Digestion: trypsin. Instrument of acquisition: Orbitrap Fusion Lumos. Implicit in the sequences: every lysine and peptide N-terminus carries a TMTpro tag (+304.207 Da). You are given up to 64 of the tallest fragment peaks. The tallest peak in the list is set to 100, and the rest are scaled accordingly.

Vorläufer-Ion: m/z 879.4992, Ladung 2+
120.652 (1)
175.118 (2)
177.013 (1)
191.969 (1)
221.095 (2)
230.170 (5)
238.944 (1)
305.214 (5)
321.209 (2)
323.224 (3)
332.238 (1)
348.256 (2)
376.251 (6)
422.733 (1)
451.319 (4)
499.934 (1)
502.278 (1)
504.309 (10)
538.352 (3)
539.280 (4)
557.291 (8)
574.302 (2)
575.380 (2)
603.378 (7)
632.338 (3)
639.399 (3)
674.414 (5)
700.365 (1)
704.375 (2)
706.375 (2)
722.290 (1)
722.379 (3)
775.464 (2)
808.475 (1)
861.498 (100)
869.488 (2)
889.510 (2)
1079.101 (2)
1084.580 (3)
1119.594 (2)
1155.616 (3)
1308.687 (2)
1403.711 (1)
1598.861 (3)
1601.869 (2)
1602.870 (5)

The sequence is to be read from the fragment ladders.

Precursor m/z 879.4992 at 2+ works out to 1756.984 Da neutral mass.

y ladder as read from the C-terminus, with water plus a proton (19.018) as the base:
y1 451.319: +432.301 = K(+304.21)
y2 538.352: +87.033 = S
y3 639.399: +101.047 = T
y5 869.488: +230.089 = possibly E + T, or M + V (order not shown)
y7 1084.580: +215.092 = possibly N + T, or Q + S (order not shown)
y8 1155.616: +71.036 = A
Gap from the last y ion to MH+: 602.38 = an open gap

b series | from N-terminus | start H+ (1.007):
b1 376.251: +375.244 = A with the terminal +304.21
b2 504.309: +128.058 = Q
b3 603.378: +99.069 = V
b4 674.414: +71.036 = A
b5 775.464: +101.050 = T
b6 889.510: +114.046 = N
b8 1119.594: +230.084 = possibly E + T (order not shown)
Gap between the last b ion and the whole peptide (MH+, less water): 620.39 = an open gap

Together the steps give AQVATN[gap 230.084]TSK, with each open stretch written as its mass.

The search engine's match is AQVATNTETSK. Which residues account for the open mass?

230.084: TE, 230.090 by calculation
Total: 1756.982 Da calculated, 1756.984 Da from the precursor.

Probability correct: 0.99
Fragment ions: 305.214 [whole tag], 348.256 [a1], 376.251 [b1], 451.319 [y1], 504.309 [b2], 538.352 [y2], 575.380 [a3], 603.378 [b3], 639.399 [y3], 674.414 [b4], 775.464 [b5], 869.488 [y5], 889.510 [b6], 1084.580 [y7], 1119.594 [b8], 1155.616 [y8]